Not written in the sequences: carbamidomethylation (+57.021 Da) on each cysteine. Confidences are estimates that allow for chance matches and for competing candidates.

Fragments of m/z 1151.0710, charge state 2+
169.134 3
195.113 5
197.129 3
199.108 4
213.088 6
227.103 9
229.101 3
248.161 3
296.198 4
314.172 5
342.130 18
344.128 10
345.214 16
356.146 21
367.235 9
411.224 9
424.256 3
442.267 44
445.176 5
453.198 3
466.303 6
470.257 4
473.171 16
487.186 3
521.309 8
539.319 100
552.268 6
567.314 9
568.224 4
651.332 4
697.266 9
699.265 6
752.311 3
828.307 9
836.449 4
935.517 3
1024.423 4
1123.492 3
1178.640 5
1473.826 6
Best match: MPDEPEEPVVAVSS[Formyl]PAVPPPTK
Estimated probability: 45%
Lower-ranked matches: MPDEPEEPVVAVS[Formyl]SPAVPPPTK - 40%
Organism: Homo sapiens
Precursor neutral mass: 2300.127 Da
Explained peaks (first sequence): 539.319 = y5; 442.267 = y4; 356.146 = EPE internal; 342.130 = PDE internal; 473.171 = b4; 345.214 = y3; 344.128 = b3; 828.307 = b7; 367.235 = PVVA internal; 697.266 = PDEPEE internal; 227.103 = EP internal; 521.309 = y5-H2O; 552.268 = PEEPV internal; 1473.826 = y15; 213.088 = PD internal; 466.303 = PVVAV internal; 699.265 = b6; 445.176 = a4; 1178.640 = y12; 195.113 = PP internal; 568.224 = PDEPE internal; 651.332 = PEEPVV internal; 199.108 = PT internal; 1024.423 = b9; 296.198 = PVV internal; 229.101 = b2; 1123.492 = b10; 424.256 = y4-H2O; 197.129 = PV internal; 453.198 = PEEP internal; 169.134 = PV-CO internal; 248.161 = y2

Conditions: Sample from Homo sapiens. Sample details: strain: HEK293T; material: Myc-BRD4 immunoprecipitate gel band; genotype: overexpression of Myc-BRD4. Digestion protease: trypsin. Instrument used: Orbitrap Fusion Lumos. Fragmentation used: HCD.